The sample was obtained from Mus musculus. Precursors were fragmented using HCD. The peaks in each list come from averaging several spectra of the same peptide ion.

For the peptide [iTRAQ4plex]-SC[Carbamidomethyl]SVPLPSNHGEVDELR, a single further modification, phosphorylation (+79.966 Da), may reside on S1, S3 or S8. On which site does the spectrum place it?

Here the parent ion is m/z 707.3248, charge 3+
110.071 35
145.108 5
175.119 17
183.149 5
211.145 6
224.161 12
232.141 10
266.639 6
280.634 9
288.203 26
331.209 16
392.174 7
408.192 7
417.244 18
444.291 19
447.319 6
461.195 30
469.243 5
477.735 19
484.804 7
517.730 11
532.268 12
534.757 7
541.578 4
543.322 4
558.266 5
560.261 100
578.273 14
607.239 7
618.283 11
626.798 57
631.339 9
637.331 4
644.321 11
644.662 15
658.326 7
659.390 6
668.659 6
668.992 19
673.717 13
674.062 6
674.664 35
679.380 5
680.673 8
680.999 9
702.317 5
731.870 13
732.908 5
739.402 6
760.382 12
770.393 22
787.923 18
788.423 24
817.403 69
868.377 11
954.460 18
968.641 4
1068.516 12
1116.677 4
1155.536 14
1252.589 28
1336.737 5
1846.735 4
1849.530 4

When tested against b1 at 232.141 and b2 at 392.174, the placement at S3 holds and the placement at S1 does not. Take y11++ at 626.798, y10 at 1155.536 and y11 at 1252.589: this evidence fits S3 and not S8. The modified residue is S3: [iTRAQ4plex]-SC[Carbamidomethyl]S[Phospho]VPLPSNHGEVDELR.

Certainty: 99%
Annotation: 110.071 [Imm-H] | 145.108 [whole tag] | 175.119 [y1] | 183.149 [internal PL-CO] | 211.145 [internal PL] | 232.141 [b1] | 266.639 [y4++] | 288.203 [y2] | 392.174 [b2] | 417.244 [y3] | 461.195 [b3-H3PO4] | 477.735 [y8++] | 532.268 [y4] | 534.757 [y9++] | 560.261 [b4-H3PO4] | 578.273 [y10++] | 618.283 [y11-NH3++] | 626.798 [y11++] | 631.339 [y5] | 674.664 [p-H3PO4+++] | 731.870 [y13++] | 760.382 [y6] | 770.393 [b6-H3PO4] | 817.403 [y7] | 868.377 [b6] | 954.460 [y8] | 1068.516 [y9] | 1155.536 [y10] | 1252.589 [y11]